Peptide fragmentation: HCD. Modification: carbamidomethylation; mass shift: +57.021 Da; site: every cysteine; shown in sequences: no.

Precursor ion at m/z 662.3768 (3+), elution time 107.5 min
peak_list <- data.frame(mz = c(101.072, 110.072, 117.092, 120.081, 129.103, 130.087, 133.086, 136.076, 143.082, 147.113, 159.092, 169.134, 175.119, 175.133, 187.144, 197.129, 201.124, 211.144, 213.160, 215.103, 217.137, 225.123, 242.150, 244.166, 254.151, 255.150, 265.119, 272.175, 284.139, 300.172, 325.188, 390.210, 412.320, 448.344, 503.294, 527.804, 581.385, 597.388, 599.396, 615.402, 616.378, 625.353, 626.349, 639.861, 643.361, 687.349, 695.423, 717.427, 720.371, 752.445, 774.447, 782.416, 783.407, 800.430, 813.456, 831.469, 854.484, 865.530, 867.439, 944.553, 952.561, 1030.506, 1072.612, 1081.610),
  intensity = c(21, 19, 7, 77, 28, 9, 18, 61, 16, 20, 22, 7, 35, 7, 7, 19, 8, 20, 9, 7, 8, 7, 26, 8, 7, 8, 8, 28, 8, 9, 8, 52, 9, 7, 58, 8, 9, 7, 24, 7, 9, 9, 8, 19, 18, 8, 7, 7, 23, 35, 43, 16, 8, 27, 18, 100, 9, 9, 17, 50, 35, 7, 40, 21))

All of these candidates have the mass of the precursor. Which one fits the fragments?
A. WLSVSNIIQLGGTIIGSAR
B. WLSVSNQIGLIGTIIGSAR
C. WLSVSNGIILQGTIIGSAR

Answer: A, WLSVSNIIQLGGTIIGSAR.

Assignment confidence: 0.99
Fragment ions:
y1	175.119
y4	390.210
y5	503.294
y6	616.378
y7	717.427
y8	774.447
y9	831.469
y10	944.553
y11	1072.612
b2	300.172
b6	687.349
b7	800.430
y9-H2O	813.456
y11-H2O 2+	527.804
b7-H2O	782.416
b7-NH3	783.407
a2	272.175
internal LS	201.124
internal IQ	242.150
Imm-Q	101.072
Imm-W	159.092